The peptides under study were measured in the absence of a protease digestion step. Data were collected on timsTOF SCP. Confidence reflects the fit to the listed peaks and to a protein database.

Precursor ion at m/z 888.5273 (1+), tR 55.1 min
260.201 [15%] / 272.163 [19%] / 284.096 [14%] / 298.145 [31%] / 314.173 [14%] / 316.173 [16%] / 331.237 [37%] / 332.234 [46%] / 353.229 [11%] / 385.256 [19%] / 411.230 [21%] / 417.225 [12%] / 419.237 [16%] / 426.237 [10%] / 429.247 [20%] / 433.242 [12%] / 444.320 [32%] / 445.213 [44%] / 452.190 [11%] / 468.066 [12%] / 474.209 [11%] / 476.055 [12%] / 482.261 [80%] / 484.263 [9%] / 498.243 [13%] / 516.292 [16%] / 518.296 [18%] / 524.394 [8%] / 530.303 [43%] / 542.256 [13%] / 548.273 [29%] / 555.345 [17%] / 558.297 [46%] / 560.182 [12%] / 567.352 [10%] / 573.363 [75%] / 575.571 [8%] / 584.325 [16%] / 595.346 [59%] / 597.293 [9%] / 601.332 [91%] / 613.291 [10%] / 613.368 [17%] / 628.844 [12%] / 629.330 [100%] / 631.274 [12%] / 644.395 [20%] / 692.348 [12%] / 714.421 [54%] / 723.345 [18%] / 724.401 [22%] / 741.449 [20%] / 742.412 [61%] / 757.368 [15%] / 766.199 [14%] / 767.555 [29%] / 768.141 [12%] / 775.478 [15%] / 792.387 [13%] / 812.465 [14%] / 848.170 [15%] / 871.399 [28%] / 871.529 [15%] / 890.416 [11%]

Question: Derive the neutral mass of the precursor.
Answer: M = (m/z − 1.00728) × 1 = 887.520 Da.

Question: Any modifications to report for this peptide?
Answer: The answer is no.

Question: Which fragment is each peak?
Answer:
ion	m/z
b6	629.330
a6	601.332
internal PAELA	482.261
y5	573.363
b7	742.412
internal PAELAL	595.346
a7	714.421
b5	558.297
b4	445.213
a5	530.303
y3	331.237
y4	444.320
internal PAE	298.145
b7-H2O	724.401
internal PAEL	411.230
y6	644.395
y7	741.449
y5-H2O	555.345
b3	316.173
y2	260.201
internal AEL	314.173

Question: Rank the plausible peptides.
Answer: FPAELALK
Assignment confidence: 0.99
Next best: none close

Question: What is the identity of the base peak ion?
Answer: The ion b6 gives the peak at m/z 629.330; it corresponds to the first 6 residues (FPAELA), charge 1+.

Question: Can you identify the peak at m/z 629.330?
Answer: The annotation at m/z 629.330 is b6, which stands for the first 6 residues (FPAELA), charge 1+.

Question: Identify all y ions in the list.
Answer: y2, y3, y4, y5, y6 and y7.

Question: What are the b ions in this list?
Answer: b3, b4, b5, b6 and b7.